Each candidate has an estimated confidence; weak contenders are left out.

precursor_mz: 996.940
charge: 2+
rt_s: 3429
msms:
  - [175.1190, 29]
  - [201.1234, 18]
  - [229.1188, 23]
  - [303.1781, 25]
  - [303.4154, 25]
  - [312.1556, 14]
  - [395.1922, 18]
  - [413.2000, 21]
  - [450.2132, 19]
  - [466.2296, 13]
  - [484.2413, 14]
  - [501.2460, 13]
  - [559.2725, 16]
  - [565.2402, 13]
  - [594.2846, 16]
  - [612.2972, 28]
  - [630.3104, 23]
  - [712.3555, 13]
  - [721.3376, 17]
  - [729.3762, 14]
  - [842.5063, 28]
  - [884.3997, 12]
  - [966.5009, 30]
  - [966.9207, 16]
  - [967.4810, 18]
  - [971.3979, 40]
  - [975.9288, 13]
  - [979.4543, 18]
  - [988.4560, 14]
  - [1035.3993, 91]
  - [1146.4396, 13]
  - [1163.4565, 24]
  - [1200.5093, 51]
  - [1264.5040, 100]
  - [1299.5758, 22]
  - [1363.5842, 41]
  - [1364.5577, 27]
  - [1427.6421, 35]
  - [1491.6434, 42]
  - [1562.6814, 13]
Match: DLTTAGAVTQC[Trioxidation]YRDM[Oxidation]GAR - 0.85
Molecular formula: C78H129N25O32S2
Theoretical neutral mass: 1991.8677 Da
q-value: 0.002
Source protein: Large ribosomal subunit protein eL20 (RPL18A, Q02543)
Explained peaks: y10 = 1264.50; y8 = 1035.40; y10-CH4SO = 1200.51; y13 = 1491.64; y11 = 1363.58; y8-CH4SO = 971.40; y13-CH4SO = 1427.64; y1 = 175.12; b7-H2O = 612.30; y3 = 303.18; y9 = 1163.46; b7 = 630.31; b2 = 229.12; y11-CH4SO = 1299.58; b4-H2O = 413.20; y4 = 450.21; a2 = 201.12; y6 = 721.34; b6 = 559.27; b5-H2O = 484.24; b8 = 729.38; b3-H2O = 312.16; y5 = 565.24; y14 = 1562.68; y9-NH3 = 1146.44; y7 = 884.40

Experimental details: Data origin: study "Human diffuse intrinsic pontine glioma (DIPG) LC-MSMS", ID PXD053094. Derived from Homo sapiens. Conditions of this sample: material: anti-Flag immunoprecipitate from whole-cell lysate; extract: Flag affinity pull-down, SDS-PAGE gel bands. For digestion, trypsin was used. Instrument: Q Exactive HF, HCD.